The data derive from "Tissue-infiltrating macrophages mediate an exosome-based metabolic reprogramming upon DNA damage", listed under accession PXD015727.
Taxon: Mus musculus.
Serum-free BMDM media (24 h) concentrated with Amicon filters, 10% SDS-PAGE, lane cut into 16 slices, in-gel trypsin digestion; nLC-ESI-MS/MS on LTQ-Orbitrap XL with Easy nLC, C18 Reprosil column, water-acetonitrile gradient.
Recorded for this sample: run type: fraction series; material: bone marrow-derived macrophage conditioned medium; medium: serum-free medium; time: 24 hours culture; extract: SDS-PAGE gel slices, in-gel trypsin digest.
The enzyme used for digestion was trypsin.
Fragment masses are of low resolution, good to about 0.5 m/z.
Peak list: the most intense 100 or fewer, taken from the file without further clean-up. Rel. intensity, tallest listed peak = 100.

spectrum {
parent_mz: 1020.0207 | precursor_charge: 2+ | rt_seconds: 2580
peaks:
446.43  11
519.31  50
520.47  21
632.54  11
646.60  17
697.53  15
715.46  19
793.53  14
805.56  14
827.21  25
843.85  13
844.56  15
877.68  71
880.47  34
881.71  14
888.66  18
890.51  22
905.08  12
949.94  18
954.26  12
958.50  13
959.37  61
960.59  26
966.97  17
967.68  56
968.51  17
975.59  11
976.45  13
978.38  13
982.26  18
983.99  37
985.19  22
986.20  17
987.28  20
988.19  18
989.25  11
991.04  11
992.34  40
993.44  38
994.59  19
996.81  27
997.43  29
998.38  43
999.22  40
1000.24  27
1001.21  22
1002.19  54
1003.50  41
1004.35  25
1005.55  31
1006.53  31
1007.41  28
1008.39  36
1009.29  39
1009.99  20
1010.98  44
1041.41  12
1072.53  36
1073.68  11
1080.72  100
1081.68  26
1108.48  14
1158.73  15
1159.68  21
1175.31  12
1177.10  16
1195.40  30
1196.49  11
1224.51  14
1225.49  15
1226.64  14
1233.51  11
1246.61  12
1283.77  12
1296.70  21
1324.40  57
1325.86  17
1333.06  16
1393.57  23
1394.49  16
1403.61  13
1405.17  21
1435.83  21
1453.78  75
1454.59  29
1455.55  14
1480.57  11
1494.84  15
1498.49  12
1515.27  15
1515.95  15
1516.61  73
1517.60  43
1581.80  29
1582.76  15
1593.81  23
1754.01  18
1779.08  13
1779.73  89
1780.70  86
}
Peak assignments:
| m/z | ion |
|---|---|
| 446.43 | y4 |
| 646.60 | y6 |
| 697.53 | b12++ or b6-H2O |
| 715.46 | b6 |
| 793.53 | y7 |
| 827.21 | y15++ or b7-NH3 |
| 844.56 | b7 |
| 877.68 | y16++ |
| 880.47 | y8 |
| 959.37 | b8 |
| 967.68 | y9 |
| 968.51 | y9 isotope |
| 1010.98 | parent-H2O++ |
| 1072.53 | b9 |
| 1073.68 | b9 isotope |
| 1080.72 | y10 |
| 1081.68 | y10 isotope |
| 1159.68 | b10 |
| 1195.40 | y11 |
| 1196.49 | y11 isotope |
| 1246.61 | b11 |
| 1324.40 | y12 |
| 1393.57 | b12 |
| 1394.49 | b12 isotope |
| 1453.78 | y13 |
| 1454.59 | y13 isotope |
| 1480.57 | b13 |
| 1581.80 | y14 |
| 1582.76 | y14 isotope |
| 1593.81 | b14 |
| 1754.01 | y16 |
| 1779.73 | b16 |
| 1780.70 | b16 isotope |
Sequences that fit:
1. WVTAKEEDLSSFSIADLK, probability 0.99
Mods: none | Calculated mass: 2038.0259 Da | Mass error: +0.5 ppm | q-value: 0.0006 | Order taken from the database: W1-V2, T3-A4, A15-D16, L17-K18